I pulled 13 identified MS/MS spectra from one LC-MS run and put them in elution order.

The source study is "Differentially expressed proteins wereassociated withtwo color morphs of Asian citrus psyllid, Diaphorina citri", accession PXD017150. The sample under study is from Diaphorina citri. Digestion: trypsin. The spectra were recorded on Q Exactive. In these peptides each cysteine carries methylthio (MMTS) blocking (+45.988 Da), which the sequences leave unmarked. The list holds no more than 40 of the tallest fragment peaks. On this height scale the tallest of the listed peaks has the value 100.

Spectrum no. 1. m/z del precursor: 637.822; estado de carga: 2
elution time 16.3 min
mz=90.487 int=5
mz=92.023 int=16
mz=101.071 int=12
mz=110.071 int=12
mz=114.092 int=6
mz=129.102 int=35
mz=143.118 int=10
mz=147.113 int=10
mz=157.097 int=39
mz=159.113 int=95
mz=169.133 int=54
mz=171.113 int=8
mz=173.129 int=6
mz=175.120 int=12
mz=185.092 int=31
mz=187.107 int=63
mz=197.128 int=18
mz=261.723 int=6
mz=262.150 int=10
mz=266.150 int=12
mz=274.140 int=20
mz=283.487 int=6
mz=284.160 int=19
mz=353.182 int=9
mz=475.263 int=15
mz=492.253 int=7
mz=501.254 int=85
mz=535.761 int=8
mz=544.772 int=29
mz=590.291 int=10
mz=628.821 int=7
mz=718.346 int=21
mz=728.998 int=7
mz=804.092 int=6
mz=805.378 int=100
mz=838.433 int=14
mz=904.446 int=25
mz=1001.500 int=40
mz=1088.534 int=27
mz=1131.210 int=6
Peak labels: 805.378 (y7) | 159.113 (a2) | 501.254 (y9 2+) | 187.107 (b2) | 169.133 (internal PV-CO) | 1001.500 (y9) | 157.097 (internal SP-CO) | 185.092 (internal SP) | 544.772 (y10 2+) | 1088.534 (y10) | 904.446 (y8) | 718.346 (y6) | 274.140 (b3) | 284.160 (internal VSP) | 197.128 (internal PV) | 475.263 (y4) | 101.071 (imm(Q)) | 175.120 (y1) | 266.150 (internal VSP-H2O) | 262.150 (y2) | 590.291 (y5) | 353.182 (b4-H2O) | 535.761 (y10-H2O 2+) | 492.253 (y9-H2O 2+) | 628.821 (parent-H2O 2+)
Suggested sequence: SVSPVSQDNVSR (prob. 99%)
Calculated monoisotopic mass: 1273.6262 Da; Order taken from the database: S1-V2, N9-V10

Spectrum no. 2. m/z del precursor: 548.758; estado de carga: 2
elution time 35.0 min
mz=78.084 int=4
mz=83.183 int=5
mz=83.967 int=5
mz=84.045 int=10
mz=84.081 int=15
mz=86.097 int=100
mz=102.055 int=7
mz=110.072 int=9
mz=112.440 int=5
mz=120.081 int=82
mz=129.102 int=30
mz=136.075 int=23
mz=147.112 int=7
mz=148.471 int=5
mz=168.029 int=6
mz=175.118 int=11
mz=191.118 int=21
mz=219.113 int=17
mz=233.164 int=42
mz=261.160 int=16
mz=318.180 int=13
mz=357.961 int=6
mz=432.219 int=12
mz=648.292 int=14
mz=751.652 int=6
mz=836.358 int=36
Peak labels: 86.097 (imm(L/I)) | 120.081 (imm(F)) | 233.164 (a2) | 836.358 (y7) | 261.160 (b2) | 648.292 (y5) | 318.180 (b3) | 432.219 (y3) | 175.118 (y1) | 84.045 (imm(E-H2O)) | 102.055 (imm(E))
Suggested sequence: LFGMTDQER (prob. 99%)
Calculated monoisotopic mass: 1095.5019 Da; From protein: Uncharacterized protein LOC103515307 (LOC103515307, A0A1S3DCY9); Order taken from the database: L1-F2, T5-D6, Q7-E8

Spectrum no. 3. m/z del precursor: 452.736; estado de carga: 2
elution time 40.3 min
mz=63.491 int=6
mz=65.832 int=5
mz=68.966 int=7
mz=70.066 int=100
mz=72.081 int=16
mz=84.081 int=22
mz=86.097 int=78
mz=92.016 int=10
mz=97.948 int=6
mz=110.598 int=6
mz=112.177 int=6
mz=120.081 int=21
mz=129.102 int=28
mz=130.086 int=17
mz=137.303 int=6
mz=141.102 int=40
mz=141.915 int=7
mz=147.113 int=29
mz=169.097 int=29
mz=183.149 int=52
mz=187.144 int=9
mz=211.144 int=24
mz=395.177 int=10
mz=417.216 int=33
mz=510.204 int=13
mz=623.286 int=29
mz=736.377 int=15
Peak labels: 70.066 (imm(P)) | 86.097 (imm(L/I)) | 183.149 (internal PI-CO) | 141.102 (a2) | 417.216 (y7 2+) | 147.113 (y1) | 169.097 (b2) | 623.286 (y5) | 129.102 (y1-H2O) | 211.144 (internal PI) | 84.081 (imm(K-NH3)) | 130.086 (y1-NH3) | 72.081 (imm(V)) | 736.377 (y6) | 510.204 (y4) | 395.177 (y3)
Suggested sequence: APIIDCVK (prob. 99%)
Calculated monoisotopic mass: 903.4558 Da; Order taken from the database: C6-V7

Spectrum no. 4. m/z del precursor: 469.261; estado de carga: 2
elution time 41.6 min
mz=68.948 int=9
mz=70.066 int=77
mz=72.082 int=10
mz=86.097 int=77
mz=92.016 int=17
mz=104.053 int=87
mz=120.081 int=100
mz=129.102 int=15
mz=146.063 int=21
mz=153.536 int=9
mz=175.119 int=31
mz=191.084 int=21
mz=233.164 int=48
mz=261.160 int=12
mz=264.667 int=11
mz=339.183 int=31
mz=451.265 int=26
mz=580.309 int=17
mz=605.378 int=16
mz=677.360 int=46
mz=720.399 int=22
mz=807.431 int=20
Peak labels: 120.081 (imm(F)) | 86.097 (imm(L/I)) | 70.066 (imm(P)) | 233.164 (a2) | 677.360 (y5) | 175.119 (y1) | 339.183 (y5 2+) | 451.265 (y3) | 580.309 (y4) | 261.160 (b2)
Suggested sequence: FLPEYLR (prob. 98%)
Calculated monoisotopic mass: 936.5069 Da; From protein: Arylsulfatase B-like (LOC103517846, A0A1S3DG86); Order taken from the database: F1-L2, Y5-L6

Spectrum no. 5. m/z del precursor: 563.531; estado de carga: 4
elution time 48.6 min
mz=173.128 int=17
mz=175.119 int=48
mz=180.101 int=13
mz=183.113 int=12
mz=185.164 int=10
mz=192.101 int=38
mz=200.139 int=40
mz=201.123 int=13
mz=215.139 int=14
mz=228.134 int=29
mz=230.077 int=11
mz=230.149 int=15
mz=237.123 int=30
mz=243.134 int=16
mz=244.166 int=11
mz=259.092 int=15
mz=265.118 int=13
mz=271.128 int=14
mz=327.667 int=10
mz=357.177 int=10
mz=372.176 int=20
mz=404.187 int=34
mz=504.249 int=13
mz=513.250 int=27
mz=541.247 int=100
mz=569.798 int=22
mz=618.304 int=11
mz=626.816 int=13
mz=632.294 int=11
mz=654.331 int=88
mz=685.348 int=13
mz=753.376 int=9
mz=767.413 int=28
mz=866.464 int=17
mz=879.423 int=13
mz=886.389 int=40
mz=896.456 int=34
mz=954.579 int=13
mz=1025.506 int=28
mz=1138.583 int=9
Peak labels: 541.247 (y4) | 654.331 (y5) | 175.119 (y1) | 886.389 (b7) | 200.139 (internal NI-CO) | 404.187 (y3) | 896.456 (y7) | 237.123 (a2) | 228.134 (internal NI) | 767.413 (y6) | 1025.506 (y8) | 513.250 (y8 2+) | 569.798 (y9 2+) | 372.176 (internal LEE) | 243.134 (internal LE) | 259.092 (internal EE) | 230.149 (internal TK) | 271.128 (y4 2+) | 215.139 (internal LE-CO) | 879.423 (y14 2+) | 504.249 (y8-H2O 2+) | 265.118 (b2) | 626.816 (y10 2+) | 618.304 (y10-NH3 2+) | 230.077 (internal DN) | 327.667 (y5 2+) | 357.177 (internal NLE) | 1138.583 (y9)
Suggested sequence: YTTKYDNINLEEIIHNDR (prob. 99%)
Calculated monoisotopic mass: 2250.0917 Da; From protein: Chemosensory protein 4 (CSP4, A0A7T3R153); Order taken from the database: Y1-T2, T3-K4, Y5-N7, N16-D17

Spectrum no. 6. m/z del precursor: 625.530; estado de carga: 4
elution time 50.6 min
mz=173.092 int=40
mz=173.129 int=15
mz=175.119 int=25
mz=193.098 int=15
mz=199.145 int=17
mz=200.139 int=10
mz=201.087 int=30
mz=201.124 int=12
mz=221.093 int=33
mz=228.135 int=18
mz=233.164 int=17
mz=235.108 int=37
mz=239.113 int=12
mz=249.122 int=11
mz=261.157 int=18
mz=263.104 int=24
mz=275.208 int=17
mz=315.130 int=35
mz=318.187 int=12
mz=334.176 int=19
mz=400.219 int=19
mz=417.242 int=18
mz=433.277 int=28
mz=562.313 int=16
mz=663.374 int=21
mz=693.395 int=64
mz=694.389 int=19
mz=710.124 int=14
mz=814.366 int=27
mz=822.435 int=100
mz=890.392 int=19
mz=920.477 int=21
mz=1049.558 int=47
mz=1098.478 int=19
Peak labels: 221.093 (b2) | 433.277 (y4) | 814.366 (y14 2+) | 663.374 (y6) | 334.176 (b3) | 275.208 (y2) | 193.098 (a2)
Suggested sequence: YGLFDFEYTHQCQGTTEASKK (prob. 90%)
Calculated monoisotopic mass: 2498.0882 Da; From protein: Cofilin/actin-depolymerizing factor homolog isoform X1 (LOC103509384, A0A1S3D1A8); Order taken from the database: Y1-G2, F4-E7, Y8-T15, T16-E17, A18-S19
Likely co-fragmented peptide: AENLEYLLER, 2+, precursor 625.33. Ions: 175.119 (y1) | 201.087 (b2) | 315.130 (b3) | 693.395 (y5) | 822.435 (y6) | 1049.558 (y8)

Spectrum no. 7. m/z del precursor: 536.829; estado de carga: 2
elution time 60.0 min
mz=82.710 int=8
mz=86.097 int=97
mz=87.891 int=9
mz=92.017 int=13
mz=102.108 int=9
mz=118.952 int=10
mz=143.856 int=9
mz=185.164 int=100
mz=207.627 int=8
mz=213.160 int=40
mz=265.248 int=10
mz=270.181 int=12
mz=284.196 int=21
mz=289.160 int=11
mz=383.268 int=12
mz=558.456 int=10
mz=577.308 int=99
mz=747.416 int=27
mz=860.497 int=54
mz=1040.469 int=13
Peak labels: 185.164 (a2) | 577.308 (y5) | 86.097 (imm(L/I)) | 860.497 (y8) | 213.160 (b2) | 747.416 (y7) | 284.196 (internal LGI) | 270.181 (internal VLG) | 383.268 (b4) | 289.160 (y5 2+)
Suggested sequence: LVLGIPTFGR (prob. 90%)
Calculated monoisotopic mass: 1071.6441 Da; From protein: Chitinase-like protein EN03 (LOC103523836, A0A3Q0JKF3); Order taken from the database: L1-V2, P6-R10

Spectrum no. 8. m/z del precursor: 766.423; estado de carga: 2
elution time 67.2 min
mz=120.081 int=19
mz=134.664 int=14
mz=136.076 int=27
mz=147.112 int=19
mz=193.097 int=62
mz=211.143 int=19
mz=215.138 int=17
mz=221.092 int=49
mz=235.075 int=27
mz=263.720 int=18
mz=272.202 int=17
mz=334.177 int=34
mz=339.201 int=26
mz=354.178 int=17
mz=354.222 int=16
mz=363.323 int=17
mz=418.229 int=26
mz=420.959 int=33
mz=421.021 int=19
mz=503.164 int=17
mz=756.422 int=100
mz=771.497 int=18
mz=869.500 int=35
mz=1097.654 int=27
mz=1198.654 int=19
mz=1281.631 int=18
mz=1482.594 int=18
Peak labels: 756.422 (y7) | 193.097 (a2) | 221.092 (b2) | 869.500 (y8) | 334.177 (b3) | 136.076 (imm(Y)) | 418.229 (y4) | 339.201 (internal PIQ) | 1198.654 (y11) | 211.143 (internal LP) | 147.112 (y1) | 215.138 (internal LT)
Suggested sequence: GYLTDILPIQVGDK (prob. 90%)
Calculated monoisotopic mass: 1530.8294 Da; From protein: acetyl-CoA C-acyltransferase (LOC103511957, A0A1S3D5P3); Order taken from the database: G1-Y2, T4-I6, P8-Q10, V11-D13

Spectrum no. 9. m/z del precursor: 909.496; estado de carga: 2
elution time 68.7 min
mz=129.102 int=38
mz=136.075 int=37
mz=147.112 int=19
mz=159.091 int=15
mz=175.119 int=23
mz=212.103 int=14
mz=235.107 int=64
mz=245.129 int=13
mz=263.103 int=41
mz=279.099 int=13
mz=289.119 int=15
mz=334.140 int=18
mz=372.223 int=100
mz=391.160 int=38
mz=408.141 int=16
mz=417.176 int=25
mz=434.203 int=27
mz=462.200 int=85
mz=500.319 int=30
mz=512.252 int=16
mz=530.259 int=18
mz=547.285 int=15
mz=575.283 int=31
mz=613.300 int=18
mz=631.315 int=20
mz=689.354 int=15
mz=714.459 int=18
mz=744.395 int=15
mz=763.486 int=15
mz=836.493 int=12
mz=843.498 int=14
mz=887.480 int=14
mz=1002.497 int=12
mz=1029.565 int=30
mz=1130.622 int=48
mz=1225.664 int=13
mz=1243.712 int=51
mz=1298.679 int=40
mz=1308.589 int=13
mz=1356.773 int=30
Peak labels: 372.223 (y4) | 462.200 (b5) | 235.107 (a2) | 1243.712 (y11) | 1130.622 (y10) | 263.103 (b2) | 391.160 (b4) | 129.102 (y1-H2O) | 575.283 (b6) | 500.319 (y5) | 1029.565 (y9) | 1356.773 (y12) | 434.203 (a5) | 417.176 (internal TWE) | 147.112 (y1) | 714.459 (y7) | 334.140 (b3) | 530.259 (internal LTWE) | 159.091 (imm(W)) | 547.285 (a6) | 843.498 (y8)
Suggested sequence: DFAGAILTWETLKPAGK (prob. 99%)
Calculated monoisotopic mass: 1816.9723 Da; From protein: alpha-glucosidase (LOC103507138, A0A3Q0IT25); Order taken from the database: D1-F2, T11-L12, P14-G16

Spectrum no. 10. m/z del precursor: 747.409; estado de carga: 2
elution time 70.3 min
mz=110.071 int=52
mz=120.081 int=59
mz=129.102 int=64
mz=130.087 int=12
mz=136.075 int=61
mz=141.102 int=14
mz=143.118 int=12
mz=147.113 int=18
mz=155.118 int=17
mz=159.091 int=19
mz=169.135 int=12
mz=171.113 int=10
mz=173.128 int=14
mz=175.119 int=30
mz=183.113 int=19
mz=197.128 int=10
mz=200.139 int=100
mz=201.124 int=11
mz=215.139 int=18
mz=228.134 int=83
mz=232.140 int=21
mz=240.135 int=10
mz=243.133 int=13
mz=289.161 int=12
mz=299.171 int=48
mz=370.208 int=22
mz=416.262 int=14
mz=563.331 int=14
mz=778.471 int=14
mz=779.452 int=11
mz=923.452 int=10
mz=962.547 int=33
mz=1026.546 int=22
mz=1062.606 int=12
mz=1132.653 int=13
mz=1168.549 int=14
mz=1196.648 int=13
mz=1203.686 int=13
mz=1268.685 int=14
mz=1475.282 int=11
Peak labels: 200.139 (a2) | 228.134 (b2) | 120.081 (imm(F)) | 299.171 (b3) | 175.119 (y1) | 370.208 (b4) | 232.140 (y2) | 183.113 (internal VT-H2O) | 215.139 (internal TI) | 563.331 (y5) | 416.262 (y4) | 173.128 (internal VT-CO) | 143.118 (internal AV-CO) | 201.124 (internal VT) | 197.128 (internal TI-H2O) | 171.113 (internal AV)
Suggested sequence: NIAAVTM(ox)TIFALGR (prob. 99%)
Calculated monoisotopic mass: 1492.8072 Da; From protein: LOW QUALITY PROTEIN: muscle-specific protein 20-like (LOC103519993, A0A3Q0JF18); Order taken from the database: N1-I2, V5-I9, A11-L12

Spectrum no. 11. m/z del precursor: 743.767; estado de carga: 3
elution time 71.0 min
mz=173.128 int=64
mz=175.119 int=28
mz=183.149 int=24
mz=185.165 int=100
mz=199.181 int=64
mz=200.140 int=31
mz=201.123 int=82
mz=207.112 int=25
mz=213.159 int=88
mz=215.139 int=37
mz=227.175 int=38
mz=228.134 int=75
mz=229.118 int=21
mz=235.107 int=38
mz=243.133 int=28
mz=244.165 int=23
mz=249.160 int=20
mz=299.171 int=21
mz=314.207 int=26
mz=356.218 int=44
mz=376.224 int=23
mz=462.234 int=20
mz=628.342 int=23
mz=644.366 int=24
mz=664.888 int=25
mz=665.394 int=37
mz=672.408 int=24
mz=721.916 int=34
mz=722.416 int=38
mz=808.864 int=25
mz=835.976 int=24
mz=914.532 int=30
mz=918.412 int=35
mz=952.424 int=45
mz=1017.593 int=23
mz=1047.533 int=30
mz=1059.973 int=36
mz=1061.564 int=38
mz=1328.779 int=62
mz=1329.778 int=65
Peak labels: 185.165 (a2) | 213.159 (b2) | 228.134 (internal LGG) | 1329.778 (y13 isotope) | 1328.779 (y13) | 722.416 (y14 2+ isotope) | 665.394 (y13 2+ isotope) | 721.916 (y14 2+) | 664.888 (y13 2+) | 376.224 (b3) | 1017.593 (y10) | 299.171 (internal ALN) | 462.234 (internal YALN)
Suggested sequence: VLYALNLNPTLATIEKLGGTK (prob. 90%)
Calculated monoisotopic mass: 2228.2780 Da; From protein: Myosin light chain alkali (LOC103508000, A0A1S3CZ62); Order taken from the database: V1-L2, A4-L7, P9-L11, A12-K21

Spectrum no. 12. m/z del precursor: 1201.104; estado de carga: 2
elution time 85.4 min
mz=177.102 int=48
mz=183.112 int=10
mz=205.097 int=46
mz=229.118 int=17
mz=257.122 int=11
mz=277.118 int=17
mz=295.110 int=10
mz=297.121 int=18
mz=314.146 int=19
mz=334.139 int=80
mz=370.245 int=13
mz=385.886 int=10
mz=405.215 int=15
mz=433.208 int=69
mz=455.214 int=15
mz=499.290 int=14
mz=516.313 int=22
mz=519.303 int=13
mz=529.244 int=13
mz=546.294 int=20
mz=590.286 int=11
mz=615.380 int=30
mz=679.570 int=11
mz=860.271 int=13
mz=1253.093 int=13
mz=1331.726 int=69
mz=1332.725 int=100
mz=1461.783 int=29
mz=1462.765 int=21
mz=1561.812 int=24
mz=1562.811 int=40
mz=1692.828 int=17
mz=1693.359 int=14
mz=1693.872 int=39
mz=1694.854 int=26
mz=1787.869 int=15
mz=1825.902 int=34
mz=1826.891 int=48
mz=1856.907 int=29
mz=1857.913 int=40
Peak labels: 1332.725 (y11 isotope) | 334.139 (b3) | 1331.726 (y11) | 433.208 (b4) | 177.102 (a2) | 205.097 (b2) | 1562.811 (y13 isotope) | 615.380 (y5) | 1561.812 (y13) | 516.313 (y4) | 546.294 (b5) | 455.214 (internal EPID) | 405.215 (a4) | 499.290 (y4-NH3) | 370.245 (y3-H2O)
Suggested sequence: GFEVIYMTEPIDEYVVQQLK (prob. 90%)
Calculated monoisotopic mass: 2400.1923 Da; Order taken from the database: G1-F2, Y6-M7, T8-E9, P10-V15, Q17-K20

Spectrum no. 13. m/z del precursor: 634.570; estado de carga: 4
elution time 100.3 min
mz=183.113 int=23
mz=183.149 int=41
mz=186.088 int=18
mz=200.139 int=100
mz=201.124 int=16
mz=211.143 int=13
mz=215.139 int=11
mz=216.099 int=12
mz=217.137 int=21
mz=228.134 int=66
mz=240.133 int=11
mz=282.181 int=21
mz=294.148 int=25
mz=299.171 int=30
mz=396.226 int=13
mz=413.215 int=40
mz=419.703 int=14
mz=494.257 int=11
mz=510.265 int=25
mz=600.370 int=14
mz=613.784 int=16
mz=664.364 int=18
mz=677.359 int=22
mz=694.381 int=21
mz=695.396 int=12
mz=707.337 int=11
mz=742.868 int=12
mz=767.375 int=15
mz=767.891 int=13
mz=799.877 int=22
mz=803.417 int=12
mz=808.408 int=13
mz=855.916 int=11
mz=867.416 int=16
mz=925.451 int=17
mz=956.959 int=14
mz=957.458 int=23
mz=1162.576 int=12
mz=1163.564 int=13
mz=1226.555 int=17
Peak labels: 200.139 (a2) | 228.134 (b2) | 183.149 (internal PI-CO) | 413.215 (b4) | 299.171 (b3) | 510.265 (b5) | 294.148 (y2) | 957.458 (y17 2+ isotope) | 677.359 (b7-NH3) | 282.181 (internal PIA) | 694.381 (b7) | 186.088 (internal AN) | 1226.555 (y10) | 613.784 (y10 2+) | 867.416 (y7) | 956.959 (y17 2+) | 211.143 (internal PI) | 808.408 (b8-NH3) | 396.226 (internal IANP) | 803.417 (y7-CH4SO) | 855.916 (y15 2+)
Suggested sequence: NIANPIAMLNASVDMLEHLGHM(ox)K (prob. 90%)
Calculated monoisotopic mass: 2534.2444 Da; From protein: Isocitrate dehydrogenase [NAD] subunit gamma, mitochondrial-like isoform X1 (LOC103516741, A0A1S4EKI7); Order taken from the database: N1-I2, L9-V13, D14-L16, E17-H21, M22-K23